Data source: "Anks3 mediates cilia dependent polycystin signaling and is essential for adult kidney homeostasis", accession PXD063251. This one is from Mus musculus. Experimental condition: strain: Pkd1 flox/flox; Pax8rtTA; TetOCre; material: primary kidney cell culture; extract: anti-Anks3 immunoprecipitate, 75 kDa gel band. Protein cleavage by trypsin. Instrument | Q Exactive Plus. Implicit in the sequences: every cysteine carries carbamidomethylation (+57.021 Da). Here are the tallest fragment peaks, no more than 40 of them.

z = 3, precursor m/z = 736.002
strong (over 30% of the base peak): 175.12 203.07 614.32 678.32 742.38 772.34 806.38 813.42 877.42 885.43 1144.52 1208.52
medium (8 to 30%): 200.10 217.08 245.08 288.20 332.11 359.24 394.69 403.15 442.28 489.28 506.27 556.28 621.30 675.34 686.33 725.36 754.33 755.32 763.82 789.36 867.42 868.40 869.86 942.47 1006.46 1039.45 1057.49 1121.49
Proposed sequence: KPELPDGDNDDDVVADISNR and a sodium ion in place of a proton (+21.982 Da), position not fixed by the fragments (40%)
Neutral mass: 2204.984 Da
Peaks accounted for: y1 (175.12), y4 (489.28), y6 (675.34), y14++ (763.82), y16++ (869.86), y19++ (1039.45)